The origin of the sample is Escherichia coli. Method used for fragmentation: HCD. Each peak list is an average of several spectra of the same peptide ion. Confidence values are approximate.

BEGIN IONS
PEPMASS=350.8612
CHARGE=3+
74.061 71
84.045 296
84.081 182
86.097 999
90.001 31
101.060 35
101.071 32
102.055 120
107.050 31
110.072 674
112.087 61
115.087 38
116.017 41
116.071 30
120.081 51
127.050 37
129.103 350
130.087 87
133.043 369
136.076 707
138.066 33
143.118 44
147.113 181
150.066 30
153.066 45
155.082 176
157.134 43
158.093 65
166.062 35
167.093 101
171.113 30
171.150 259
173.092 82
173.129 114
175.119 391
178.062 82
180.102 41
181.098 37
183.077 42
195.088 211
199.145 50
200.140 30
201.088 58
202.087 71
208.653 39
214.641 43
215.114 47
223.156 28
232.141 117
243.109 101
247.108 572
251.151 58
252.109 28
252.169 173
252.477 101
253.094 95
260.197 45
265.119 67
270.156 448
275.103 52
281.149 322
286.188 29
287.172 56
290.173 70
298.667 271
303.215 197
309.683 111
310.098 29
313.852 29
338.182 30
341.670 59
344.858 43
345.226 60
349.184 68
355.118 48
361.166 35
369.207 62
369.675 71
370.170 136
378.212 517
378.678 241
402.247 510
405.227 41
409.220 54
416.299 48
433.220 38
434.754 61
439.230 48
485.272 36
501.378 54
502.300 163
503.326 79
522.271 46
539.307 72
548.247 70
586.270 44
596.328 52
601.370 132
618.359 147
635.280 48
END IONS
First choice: E(-18.01)ALHDSLKR
Estimated confidence: high, 99%
Could also be: none
Modified residues: cyclisation to pyroglutamate on E1; Formula: C45H75N15O14; Theoretical neutral mass: 1049.5618 Da; Matched intensity: 38%; Bond coverage: 8 of 8; Order taken from the database: none
Ions assigned:
a1: 84.045
imm(K-NH3): 84.081
imm(L/I): 86.097
imm(H): 110.072
imm(R-NH3): 112.087
a2: 155.082
y1-NH3: 158.093
y1: 175.119
b2: 183.077
y3-NH3++: 200.140
y3++: 208.653
y4++: 252.169
y6+++: 252.477
y2-NH3: 286.188
y7+++: 290.173
y2: 303.215
y5++: 309.683
y8+++: 313.852
prec-H2O+++: 344.858
y6-H2O++: 369.207
y6++: 378.212
a4: 405.227
y3: 416.299
b4: 433.220
y7++: 434.754
y4: 503.326
b5: 548.247
y5: 618.359
b6: 635.280